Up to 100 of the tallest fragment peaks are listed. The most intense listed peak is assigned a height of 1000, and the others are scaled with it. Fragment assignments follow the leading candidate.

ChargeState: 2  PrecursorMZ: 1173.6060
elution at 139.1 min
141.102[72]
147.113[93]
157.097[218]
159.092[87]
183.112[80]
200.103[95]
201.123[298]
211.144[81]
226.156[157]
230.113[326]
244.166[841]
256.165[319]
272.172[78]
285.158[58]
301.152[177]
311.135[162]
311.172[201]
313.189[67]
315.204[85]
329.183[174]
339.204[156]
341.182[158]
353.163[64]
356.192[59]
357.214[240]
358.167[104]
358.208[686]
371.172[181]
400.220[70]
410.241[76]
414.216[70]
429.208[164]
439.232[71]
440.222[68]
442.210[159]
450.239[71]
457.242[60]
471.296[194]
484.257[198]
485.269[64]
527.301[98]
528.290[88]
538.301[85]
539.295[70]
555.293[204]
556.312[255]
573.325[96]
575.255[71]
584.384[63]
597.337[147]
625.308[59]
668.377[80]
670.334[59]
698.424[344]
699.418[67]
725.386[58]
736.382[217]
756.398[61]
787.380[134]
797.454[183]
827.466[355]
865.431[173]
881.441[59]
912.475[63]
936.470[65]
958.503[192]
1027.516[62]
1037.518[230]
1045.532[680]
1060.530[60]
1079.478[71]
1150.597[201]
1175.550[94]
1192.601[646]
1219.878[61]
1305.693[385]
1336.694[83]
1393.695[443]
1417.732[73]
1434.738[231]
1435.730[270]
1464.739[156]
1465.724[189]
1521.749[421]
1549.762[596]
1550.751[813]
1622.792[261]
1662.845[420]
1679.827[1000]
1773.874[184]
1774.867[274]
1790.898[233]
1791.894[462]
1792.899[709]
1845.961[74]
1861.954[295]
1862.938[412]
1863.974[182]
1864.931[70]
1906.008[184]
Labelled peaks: y1 at 147.11; y2 at 244.17; y3 at 358.21; y4 at 471.30; y5 at 584.38; y6 at 698.42; y7 at 827.47; y8 at 958.50; y9 at 1045.53; y10 at 1192.60; y11 at 1305.69; y12 at 1434.74; y13 at 1549.76; y14 at 1662.85; y15 at 1790.90; y16 at 1861.95; b2 at 157.10; b3 at 256.17; b4 at 357.21; b5 at 485.27; b6 at 556.31; b8 at 797.45; b9 at 912.48; y2-H2O at 226.16; y3-NH3 at 341.18; y9-H2O at 1027.52; y15-NH3 at 1773.87; y18-NH3++ at 1037.52; b4-H2O at 339.20; b6-H2O at 538.30; VT-H2O internal at 183.11; QA internal at 200.10; VT internal at 201.12; TQ internal at 230.11; TQA internal at 301.15; VTQ-H2O internal at 311.17; AQL internal at 313.19; VTQ internal at 329.18; VTQA internal at 400.22; TQAQ internal at 429.21; y12 isotope at 1435.73; y15-NH3 isotope at 1774.87; y15 isotope at 1791.89; y15 2nd isotope at 1792.90
Candidate: GVVTQAQLDELFSMENLLNPK
Probability: 0.99
Modified residues: none; Elemental formula: C103H168N26O34S; Matched intensity: 59%; Backbone bonds with an ion: 19 of 20; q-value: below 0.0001

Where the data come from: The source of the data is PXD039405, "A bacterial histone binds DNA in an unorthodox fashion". The sample: organism: Bdellovibrio bacteriovorus; material: cells; extract: whole cell extract; method: Q Exactive, HCD, 120 min gradient. The sample was digested using trypsin. The spectra were recorded with HCD fragmentation.